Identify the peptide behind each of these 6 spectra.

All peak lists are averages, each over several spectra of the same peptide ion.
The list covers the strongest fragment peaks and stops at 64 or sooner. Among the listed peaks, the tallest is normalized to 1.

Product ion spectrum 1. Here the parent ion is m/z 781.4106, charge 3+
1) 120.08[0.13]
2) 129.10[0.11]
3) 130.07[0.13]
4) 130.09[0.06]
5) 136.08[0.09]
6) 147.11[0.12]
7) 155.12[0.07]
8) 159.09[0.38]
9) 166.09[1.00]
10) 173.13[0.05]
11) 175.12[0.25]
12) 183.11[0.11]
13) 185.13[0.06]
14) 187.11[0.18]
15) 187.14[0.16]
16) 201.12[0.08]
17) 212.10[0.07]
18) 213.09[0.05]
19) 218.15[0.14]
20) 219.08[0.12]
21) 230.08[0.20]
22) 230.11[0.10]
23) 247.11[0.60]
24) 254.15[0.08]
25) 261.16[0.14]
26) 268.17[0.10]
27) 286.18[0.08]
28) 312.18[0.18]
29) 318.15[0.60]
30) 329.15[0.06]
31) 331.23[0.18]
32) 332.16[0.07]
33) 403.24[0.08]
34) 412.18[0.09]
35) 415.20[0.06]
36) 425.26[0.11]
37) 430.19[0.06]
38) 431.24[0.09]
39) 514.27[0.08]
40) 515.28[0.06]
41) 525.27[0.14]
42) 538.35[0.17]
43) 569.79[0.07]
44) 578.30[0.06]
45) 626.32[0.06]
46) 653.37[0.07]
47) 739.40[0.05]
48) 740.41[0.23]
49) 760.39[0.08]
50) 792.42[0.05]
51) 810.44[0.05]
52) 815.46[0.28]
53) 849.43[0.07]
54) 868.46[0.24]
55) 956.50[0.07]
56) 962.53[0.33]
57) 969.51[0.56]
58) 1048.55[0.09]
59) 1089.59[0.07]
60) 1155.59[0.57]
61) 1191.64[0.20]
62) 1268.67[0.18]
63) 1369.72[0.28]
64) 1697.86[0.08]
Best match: VM[+15.9949]ALTIDGGVTLWTQSDLLHR
Assignment confidence: very high, 99%
Assignments:
  159.09 immonium W
  173.13 int. VT-CO
  175.12 y1
  183.11 b2-CH4SO
  185.13 int. AL
  201.12 int. VT
  212.10 int. TQ-H2O
  219.08 int. M[+15.9949]A
  230.11 int. TQ
  247.11 b2
  254.15 b3-CH4SO
  268.17 int. ALT-H2O
  286.18 int. ALT
  312.18 y2
  318.15 b3
  329.15 int. DGGV
  332.16 int. M[+15.9949]AL
  403.24 a4
  425.26 y3
  431.24 b4
  514.27 b5-H2O
  538.35 y4
  569.79 y9-NH3(2+)
  578.30 y9(2+)
  653.37 y5
  740.41 y6
  760.39 b7
  810.44 b9-CH4SO
  849.43 y15(2+)
  868.46 y7
  956.50 y17(2+)
  969.51 y8
  1048.55 y19(2+)
  1155.59 y9
  1268.67 y10
  1369.72 y11
  1697.86 y15

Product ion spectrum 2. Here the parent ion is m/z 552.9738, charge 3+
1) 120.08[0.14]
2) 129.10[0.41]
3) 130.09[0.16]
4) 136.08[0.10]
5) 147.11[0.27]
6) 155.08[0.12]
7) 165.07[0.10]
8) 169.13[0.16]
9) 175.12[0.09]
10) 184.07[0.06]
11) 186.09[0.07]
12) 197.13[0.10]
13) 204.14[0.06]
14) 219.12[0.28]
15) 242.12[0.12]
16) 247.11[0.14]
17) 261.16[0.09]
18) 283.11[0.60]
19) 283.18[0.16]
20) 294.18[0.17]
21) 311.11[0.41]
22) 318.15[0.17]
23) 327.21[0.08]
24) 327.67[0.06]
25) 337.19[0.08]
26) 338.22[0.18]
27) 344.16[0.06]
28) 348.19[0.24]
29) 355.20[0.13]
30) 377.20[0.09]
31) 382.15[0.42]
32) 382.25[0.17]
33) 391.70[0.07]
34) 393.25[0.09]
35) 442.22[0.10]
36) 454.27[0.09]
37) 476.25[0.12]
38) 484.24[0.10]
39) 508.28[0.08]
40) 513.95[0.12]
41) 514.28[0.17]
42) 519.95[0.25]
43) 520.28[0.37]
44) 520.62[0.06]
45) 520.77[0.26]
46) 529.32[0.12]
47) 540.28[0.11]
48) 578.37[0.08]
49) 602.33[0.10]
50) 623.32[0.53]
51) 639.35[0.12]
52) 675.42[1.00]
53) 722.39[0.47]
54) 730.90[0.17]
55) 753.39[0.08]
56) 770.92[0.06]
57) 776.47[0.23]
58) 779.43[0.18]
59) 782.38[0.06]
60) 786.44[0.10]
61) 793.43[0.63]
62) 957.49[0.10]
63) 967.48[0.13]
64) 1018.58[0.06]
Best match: VPGSIGQNQTPGKVFK
Assignment confidence: very high, 99%
Assignments:
  120.08 immonium F
  129.10 y1-H2O
  130.09 y1-NH3
  147.11 y1
  169.13 a2
  197.13 b2
  242.12 int. PGS
  283.18 int. PGK
  294.18 y2
  338.22 y6(2+)
  344.16 int. NQT
  355.20 int. PGSI
  382.25 int. PGKV
  393.25 y3
  454.27 b5
  519.95 y15(3+)
  529.32 int. PGKVF
  540.28 int. PGSIGQ
  578.37 y5
  602.33 y11(2+)
  639.35 b7
  675.42 y6
  722.39 y14-NH3(2+)
  730.90 y14(2+)
  753.39 b8
  770.92 y15-NH3(2+)
  776.47 y7
  779.43 y15(2+)
  1018.58 y9

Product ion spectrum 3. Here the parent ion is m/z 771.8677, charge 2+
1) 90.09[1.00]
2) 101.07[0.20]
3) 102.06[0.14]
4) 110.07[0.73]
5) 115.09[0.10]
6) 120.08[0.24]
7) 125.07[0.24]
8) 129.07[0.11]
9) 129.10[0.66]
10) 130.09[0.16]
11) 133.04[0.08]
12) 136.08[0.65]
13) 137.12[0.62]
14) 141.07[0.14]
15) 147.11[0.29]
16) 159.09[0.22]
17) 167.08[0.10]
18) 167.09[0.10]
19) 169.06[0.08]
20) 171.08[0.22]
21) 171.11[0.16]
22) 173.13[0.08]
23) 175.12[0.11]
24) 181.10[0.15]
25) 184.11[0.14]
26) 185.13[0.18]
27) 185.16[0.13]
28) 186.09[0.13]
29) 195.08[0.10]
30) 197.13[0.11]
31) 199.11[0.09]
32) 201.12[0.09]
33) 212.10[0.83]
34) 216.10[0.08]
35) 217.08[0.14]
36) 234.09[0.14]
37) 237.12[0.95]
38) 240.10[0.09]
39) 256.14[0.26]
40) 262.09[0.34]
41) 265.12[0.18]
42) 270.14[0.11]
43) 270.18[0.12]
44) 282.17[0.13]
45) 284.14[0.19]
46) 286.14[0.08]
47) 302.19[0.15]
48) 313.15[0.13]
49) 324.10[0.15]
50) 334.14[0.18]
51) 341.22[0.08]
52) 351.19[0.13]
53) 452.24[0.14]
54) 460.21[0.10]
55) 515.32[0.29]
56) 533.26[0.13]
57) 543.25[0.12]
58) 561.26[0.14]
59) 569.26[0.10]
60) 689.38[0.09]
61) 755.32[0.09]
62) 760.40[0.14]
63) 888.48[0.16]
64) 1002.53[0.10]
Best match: TYTDSSGAASSPTAVK
Assignment confidence: high, 90%
Assignments:
  129.10 y1-H2O
  130.09 y1-NH3
  136.08 immonium Y
  147.11 y1
  216.10 int. SGA
  237.12 a2
  265.12 b2
  270.14 int. PTA
  286.14 int. SPT
  515.32 y5
  689.38 y7
  888.48 y10

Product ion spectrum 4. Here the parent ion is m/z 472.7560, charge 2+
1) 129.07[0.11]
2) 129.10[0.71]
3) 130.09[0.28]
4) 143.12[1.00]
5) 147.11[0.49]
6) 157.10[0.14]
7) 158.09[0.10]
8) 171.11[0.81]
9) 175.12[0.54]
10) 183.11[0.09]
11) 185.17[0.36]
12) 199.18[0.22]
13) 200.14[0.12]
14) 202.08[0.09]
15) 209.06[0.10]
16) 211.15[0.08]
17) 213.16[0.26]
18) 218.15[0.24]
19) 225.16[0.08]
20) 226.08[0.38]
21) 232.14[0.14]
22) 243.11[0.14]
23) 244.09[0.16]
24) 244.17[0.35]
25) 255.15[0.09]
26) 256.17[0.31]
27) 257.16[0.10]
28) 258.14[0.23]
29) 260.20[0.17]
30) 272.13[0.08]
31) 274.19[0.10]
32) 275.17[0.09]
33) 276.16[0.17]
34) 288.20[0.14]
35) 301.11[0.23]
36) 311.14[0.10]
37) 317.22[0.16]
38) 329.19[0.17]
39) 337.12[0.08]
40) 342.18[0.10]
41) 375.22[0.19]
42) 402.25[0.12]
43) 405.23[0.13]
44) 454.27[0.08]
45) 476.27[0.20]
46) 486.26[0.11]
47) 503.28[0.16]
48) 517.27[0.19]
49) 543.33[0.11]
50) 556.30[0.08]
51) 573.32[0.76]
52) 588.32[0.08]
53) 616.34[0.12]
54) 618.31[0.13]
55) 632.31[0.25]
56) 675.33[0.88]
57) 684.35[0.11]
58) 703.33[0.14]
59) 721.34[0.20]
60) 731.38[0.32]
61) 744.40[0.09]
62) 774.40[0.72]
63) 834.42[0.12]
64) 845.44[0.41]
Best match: VAVGDQVEK
Assignment confidence: very high, 99%
Assignments:
  129.10 y1-H2O
  130.09 y1-NH3
  143.12 a2
  147.11 y1
  171.11 b2
  258.14 y2-H2O
  272.13 int. VGD
  276.16 y2
  301.11 int. GDQ
  375.22 y3
  486.26 y4-NH3
  503.28 y4
  618.31 y5
  675.33 y6
  774.40 y7
  845.44 y8

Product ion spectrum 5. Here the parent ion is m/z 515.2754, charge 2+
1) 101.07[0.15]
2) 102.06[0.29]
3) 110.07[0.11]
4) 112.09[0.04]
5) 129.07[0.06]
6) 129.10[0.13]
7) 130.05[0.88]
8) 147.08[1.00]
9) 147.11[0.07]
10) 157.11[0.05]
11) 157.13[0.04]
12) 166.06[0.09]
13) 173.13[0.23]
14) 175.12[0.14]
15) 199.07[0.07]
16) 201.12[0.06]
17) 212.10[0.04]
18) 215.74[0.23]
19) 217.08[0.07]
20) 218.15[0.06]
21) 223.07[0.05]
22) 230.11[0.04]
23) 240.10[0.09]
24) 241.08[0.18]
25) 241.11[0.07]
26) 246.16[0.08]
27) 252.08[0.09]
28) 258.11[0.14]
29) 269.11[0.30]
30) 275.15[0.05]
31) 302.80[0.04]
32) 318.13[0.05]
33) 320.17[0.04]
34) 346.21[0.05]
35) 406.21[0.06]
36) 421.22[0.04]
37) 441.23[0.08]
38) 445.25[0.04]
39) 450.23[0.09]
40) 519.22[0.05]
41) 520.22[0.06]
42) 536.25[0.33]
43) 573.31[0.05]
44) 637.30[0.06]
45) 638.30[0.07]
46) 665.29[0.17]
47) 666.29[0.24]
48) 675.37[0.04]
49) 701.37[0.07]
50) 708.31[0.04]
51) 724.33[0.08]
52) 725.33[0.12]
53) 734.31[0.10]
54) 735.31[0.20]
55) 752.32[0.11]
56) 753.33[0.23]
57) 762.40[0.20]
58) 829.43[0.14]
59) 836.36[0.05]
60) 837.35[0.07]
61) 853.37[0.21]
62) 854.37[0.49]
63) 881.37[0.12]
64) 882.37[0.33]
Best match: TVQQQAQAR
Assignment confidence: high, 90%
Assignments:
  101.07 immonium Q
  112.09 immonium R-NH3
  157.11 y1-H2O
  173.13 a2
  175.12 y1
  201.12 b2
  246.16 y2
  445.25 y4
  573.31 y5
  701.37 y6
  829.43 y7

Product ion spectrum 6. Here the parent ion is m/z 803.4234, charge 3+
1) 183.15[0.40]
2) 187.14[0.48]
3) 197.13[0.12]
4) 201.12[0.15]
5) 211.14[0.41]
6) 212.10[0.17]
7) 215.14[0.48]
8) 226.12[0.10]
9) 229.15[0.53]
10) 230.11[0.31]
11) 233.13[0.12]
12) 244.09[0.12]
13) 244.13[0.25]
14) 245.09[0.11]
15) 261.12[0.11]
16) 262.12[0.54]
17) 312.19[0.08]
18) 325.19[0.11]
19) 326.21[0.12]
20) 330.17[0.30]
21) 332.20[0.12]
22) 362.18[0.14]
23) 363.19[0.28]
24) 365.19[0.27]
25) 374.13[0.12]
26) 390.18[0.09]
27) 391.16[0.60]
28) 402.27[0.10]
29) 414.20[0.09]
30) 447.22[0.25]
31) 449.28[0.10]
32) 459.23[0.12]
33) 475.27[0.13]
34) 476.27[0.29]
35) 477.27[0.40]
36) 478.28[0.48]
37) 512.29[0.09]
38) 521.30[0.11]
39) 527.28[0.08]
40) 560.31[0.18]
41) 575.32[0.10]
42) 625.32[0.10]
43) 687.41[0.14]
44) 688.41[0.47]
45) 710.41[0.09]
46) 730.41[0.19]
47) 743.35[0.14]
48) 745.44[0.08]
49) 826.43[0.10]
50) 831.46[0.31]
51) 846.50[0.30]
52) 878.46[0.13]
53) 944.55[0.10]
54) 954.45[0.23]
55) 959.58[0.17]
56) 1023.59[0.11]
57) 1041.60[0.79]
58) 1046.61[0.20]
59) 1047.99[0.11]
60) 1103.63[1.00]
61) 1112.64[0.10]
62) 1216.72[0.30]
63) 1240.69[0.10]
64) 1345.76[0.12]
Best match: VIDIN[+0.9840]ADPN[+0.9840]LTGAAPLTGILN[+0.9840]GQK
Assignment confidence: high, 90%
Assignments:
  332.20 y3
  447.22 y4
  512.29 y10-H2O(2+)
  521.30 y10(2+)
  560.31 y5
  730.41 y7
  831.46 y8
  944.55 y9
  954.45 b9
  1023.59 y10-H2O
  1041.60 y10
  1112.64 y11
  1240.69 y13

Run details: The biological source of the sample is Escherichia coli. Fragmentation technique: HCD.